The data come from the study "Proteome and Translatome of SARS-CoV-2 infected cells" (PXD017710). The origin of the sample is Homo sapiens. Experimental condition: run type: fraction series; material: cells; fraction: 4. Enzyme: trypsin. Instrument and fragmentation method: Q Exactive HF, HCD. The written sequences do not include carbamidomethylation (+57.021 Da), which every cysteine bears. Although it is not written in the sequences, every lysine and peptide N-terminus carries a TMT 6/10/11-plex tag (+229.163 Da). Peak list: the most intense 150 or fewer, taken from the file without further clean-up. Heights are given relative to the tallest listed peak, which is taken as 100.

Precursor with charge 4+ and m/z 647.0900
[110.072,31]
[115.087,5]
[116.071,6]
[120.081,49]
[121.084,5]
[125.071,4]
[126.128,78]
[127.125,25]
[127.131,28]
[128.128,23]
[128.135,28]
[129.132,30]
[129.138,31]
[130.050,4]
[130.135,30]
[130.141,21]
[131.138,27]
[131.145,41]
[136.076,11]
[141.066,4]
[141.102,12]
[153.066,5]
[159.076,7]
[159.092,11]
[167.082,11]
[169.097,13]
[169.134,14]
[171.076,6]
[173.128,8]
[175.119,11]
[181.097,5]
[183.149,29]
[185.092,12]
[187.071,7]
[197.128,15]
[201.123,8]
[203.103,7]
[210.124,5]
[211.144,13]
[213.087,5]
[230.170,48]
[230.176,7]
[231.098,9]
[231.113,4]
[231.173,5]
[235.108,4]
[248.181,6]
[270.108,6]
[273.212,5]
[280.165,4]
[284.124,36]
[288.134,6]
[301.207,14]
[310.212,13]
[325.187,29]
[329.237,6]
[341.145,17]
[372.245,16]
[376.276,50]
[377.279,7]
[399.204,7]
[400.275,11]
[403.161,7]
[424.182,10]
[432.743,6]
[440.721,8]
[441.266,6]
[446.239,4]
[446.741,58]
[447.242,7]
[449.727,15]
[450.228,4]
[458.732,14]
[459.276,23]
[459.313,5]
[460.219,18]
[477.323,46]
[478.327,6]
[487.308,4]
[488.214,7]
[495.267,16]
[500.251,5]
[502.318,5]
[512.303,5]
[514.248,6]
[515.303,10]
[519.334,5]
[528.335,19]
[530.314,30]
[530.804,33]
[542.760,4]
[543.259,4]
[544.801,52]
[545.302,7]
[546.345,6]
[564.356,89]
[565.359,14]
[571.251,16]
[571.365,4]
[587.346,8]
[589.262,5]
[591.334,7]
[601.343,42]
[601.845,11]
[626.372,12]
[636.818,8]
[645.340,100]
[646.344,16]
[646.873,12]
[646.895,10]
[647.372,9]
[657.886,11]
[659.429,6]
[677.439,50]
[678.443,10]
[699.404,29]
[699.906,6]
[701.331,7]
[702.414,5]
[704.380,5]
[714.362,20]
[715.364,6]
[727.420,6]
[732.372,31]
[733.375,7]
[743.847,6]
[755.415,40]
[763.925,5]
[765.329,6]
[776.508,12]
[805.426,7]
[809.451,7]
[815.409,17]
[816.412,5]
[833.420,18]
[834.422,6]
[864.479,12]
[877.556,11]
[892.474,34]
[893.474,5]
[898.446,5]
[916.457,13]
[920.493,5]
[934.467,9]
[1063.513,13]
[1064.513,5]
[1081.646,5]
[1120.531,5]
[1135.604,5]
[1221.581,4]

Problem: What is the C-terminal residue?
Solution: K, that is, lysine.

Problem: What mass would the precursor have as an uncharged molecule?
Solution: Neutral mass: 2584.331 Da; formula: (m/z − 1.00728) × 4.

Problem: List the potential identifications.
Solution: AASADSTTEGTPADGFTVLSTK
Match probability: 99%

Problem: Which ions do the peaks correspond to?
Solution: 120.081: imm F; 121.084: imm F isotope; 126.128: reporter; 127.125: reporter; 127.131: reporter; 128.128: reporter; 128.135: reporter; 129.132: reporter; 129.138: reporter; 130.135: reporter; 130.141: reporter; 131.138: reporter; 131.145: reporter; 230.170: whole tag; 273.212: a1; 284.124: int. PAD; 301.207: b1; 341.145: int. PADG; 372.245: b2; 376.276: y1; 377.279: y1 isotope; 441.266: b3-H2O; 459.276: b3; 459.313: y2-H2O; 477.323: y2; 478.327: y2 isotope; 488.214: int. PADGF; 502.318: a4; 512.303: b4-H2O; 530.314: b4; 546.345: y3-H2O; 564.356: y3; 565.359: y3 isotope; 589.262: int. PADGFT; 645.340: b5; 646.344: b5 isotope; 659.429: y4-H2O; 677.439: y4; 678.443: y4 isotope; 704.380: a6; 714.362: b6-H2O; 715.364: b6-H2O isotope; 732.372: b6; 733.375: b6 isotope; 776.508: y5; 805.426: a7; 815.409: b7-H2O; 816.412: b7-H2O isotope; 833.420: b7; 834.422: b7 isotope; 877.556: y6; 916.457: b8-H2O; 934.467: b8; 1063.513: b9; 1064.513: b9 isotope; 1081.646: y8; 1120.531: b10; 1221.581: b11